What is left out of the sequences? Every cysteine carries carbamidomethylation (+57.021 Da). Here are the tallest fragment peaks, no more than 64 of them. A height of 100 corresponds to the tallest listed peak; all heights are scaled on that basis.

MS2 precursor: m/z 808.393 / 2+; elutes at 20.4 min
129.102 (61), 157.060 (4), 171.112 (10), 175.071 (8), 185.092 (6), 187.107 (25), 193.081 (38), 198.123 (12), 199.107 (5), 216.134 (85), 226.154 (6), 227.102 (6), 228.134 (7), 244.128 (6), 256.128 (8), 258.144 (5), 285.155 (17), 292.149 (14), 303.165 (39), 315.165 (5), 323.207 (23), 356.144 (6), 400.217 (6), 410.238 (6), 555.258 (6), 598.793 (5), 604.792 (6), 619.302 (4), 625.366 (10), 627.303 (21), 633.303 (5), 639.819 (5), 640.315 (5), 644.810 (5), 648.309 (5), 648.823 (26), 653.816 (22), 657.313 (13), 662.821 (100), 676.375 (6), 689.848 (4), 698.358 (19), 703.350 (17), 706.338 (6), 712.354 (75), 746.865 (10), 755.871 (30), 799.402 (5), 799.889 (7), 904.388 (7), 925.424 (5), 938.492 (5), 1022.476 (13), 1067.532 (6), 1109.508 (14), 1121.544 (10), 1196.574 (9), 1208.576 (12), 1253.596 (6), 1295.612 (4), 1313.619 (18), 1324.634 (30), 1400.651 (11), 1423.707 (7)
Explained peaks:
* 171.112 = internal AV
* 175.071 = y2-H2O
* 185.092 = internal SP
* 187.107 = internal VS
* 193.081 = y2
* 198.123 = b2-H2O
* 199.107 = b2-NH3
* 216.134 = b2
* 226.154 = internal PK
* 227.102 = internal PE
* 228.134 = internal GAV
* 258.144 = internal AVS
* 285.155 = b3-H2O
* 292.149 = y3
* 303.165 = b3
* 315.165 = internal GAVS
* 323.207 = internal PPK
* 356.144 = internal PEE
* 400.217 = b4
* 410.238 = internal KSPP
* 598.793 = b11^2+
* 625.366 = b6
* 627.303 = b12^2+
* 648.309 = y13-H2O^2+
* 653.816 = b13-H2O^2+
* 657.313 = y13^2+
* 662.821 = b13^2+
* 703.350 = b14-H2O^2+
* 712.354 = b14^2+
* 746.865 = b15-H2O^2+
* 755.871 = b15^2+
* 904.388 = y9
* 938.492 = b9
* 1067.532 = b10
* 1196.574 = b11
* 1253.596 = b12
* 1295.612 = y13-H2O
* 1313.619 = y13
* 1324.634 = b13
* 1400.651 = y14
* 1423.707 = b14
Ranking: {"SKSPPKSPEEEGAVSS": "very high"}
Chemical formula: C67H110N18O28
Theoretical neutral mass: 1614.7737 Da
Intensity explained: 75%
Protein: Serine/arginine-rich splicing factor 2 (SRSF2, Q01130)
Taxon: Homo sapiens
Neutral mass: 1614.771 Da

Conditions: The biological source of the sample is Homo sapiens. Experimental condition: method: strong cation exchange fractionation; extract: strong cation exchange peptide fraction; fraction: SCX fraction 4. Fragmentation by HCD.